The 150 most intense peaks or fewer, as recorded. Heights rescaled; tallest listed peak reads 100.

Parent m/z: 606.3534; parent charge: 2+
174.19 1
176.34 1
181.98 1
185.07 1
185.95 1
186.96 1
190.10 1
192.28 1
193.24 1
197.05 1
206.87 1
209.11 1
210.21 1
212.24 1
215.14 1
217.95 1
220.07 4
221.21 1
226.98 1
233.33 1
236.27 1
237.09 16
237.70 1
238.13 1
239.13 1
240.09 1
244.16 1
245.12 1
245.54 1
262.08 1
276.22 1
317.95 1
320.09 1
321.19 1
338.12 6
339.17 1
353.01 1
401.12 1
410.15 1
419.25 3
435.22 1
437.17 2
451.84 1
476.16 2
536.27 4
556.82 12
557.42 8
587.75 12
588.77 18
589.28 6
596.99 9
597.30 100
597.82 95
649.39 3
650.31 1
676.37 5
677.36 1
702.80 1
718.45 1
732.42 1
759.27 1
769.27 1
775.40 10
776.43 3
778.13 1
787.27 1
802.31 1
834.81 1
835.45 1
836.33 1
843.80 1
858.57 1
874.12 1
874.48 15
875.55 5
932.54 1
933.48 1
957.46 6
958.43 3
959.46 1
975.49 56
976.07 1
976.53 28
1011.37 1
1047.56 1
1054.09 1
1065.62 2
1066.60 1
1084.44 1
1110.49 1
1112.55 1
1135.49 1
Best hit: VHTVVLSTIDK
Confidence: 0.99
Molecular formula: C54H94N14O17 | Error: +0.1 ppm | Bonds covered: 6 of 10 | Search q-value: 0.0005 | Measured neutral mass: 1210.692 Da | Residues whose order the peaks leave open: S7-K11
Fragment assignments: 220.07 [b2-NH3+], 237.09 [b2+], 338.12 [b3+], 419.25 [b4-H2O+], 536.27 [b5+], 556.82 [y10++], 597.30 [prec-H2O++], 649.39 [b6+], 650.31 [b6+ M+1], 676.37 [y6+], 677.36 [y6+ M+1], 775.40 [y7+], 776.43 [y7+ M+1], 874.48 [y8+], 875.55 [y8+ M+1], 957.46 [y9-H2O+], 975.49 [y9+]

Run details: Species sampled: Saccharomyces cerevisiae. Conditions of this sample: material: Rad3-protein A immunoprecipitate (TFIIH) from whole-cell extract; medium: CSM minus leucine; extract: IgG pull-down, TEV elution, trypsin digest. Digestion protease: trypsin. The experiment used Orbitrap Eclipse as its mass spectrometer. The fragment scans are low resolution (about ±0.5 m/z).